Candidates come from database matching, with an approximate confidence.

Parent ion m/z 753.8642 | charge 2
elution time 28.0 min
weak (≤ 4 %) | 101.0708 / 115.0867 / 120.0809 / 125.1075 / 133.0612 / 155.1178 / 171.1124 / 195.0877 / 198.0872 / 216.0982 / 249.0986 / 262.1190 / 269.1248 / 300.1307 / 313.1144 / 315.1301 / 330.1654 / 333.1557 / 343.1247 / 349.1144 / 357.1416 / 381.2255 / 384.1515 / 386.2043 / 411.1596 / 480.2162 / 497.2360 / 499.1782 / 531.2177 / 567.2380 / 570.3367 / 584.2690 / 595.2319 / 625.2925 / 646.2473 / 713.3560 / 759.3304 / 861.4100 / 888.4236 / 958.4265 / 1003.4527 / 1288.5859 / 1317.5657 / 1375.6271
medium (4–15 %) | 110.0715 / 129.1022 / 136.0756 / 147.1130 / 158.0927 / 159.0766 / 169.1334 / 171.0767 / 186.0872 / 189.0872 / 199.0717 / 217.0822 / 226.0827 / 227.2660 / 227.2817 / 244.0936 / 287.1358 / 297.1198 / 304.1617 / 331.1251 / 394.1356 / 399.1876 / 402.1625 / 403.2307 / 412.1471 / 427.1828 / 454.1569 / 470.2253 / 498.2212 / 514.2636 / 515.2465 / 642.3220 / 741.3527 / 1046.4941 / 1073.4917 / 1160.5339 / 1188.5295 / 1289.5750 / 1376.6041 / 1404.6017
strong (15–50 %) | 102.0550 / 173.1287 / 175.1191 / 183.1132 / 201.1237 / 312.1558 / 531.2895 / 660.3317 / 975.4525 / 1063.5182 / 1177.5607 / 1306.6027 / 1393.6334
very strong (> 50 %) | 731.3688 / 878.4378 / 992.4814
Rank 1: LSENANFAEQVER
How sure: near certain, 99%
Elemental formula: C63H99N19O24; Calculated monoisotopic mass: 1505.7110 Da; Precursor error: +1.9 ppm; Share of listed intensity explained: 81%; Bonds covered: 12 of 12; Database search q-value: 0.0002; Termini: one end was not made by the enzyme
Assignments: 992.4814 (y8), 731.3688 (y6), 878.4378 (y7), 1063.5182 (y9), 660.3317 (y5), 1177.5607 (y10), 175.1191 (y1), 531.2895 (y4), 173.1287 (a2), 1306.6027 (y11), 183.1132 (b2-18), 201.1237 (b2), 102.0550 (imm(E)), 1393.6334 (y12), 312.1558 (b3-18), 975.4525 (y8-17), 304.1617 (y2), 331.1251 (SEN internal), 402.1625 (SENA internal), 403.2307 (y3), 217.0822 (SE internal), 515.2465 (b5), 186.0872 (NA internal), 1160.5339 (y10-17), 244.0936 (EN internal), 226.0827 (EN-18 internal), 199.0717 (SE-18 internal), 427.1828 (b4-17), 1289.5750 (y11-17), 1376.6041 (y12-17), 158.0927 (y1-17), 498.2212 (b5-17), 1046.4941 (y9-17), 642.3220 (y5-18), 189.0872 (SE-28 internal), 514.2636 (y4-17), 297.1198 (ENA-18 internal), 287.1358 (y2-17), 1288.5859 (y11-18), 958.4265 (b9-18), 333.1557 (ANF internal), 300.1307 (NAN internal), 497.2360 (b5-18), 759.3304 (b7-17), 313.1144 (SEN-18 internal), 861.4100 (y7-17), 101.0708 (imm(Q)), 262.1190 (NF internal), 216.0982 (EN-28 internal), 120.0809 (imm(F)), 330.1654 (b3), 315.1301 (ENA internal), 386.2043 (y3-17), 1375.6271 (y12-18), 713.3560 (y6-18)

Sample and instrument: For digestion, trypsin was used. The spectra were recorded with HCD fragmentation.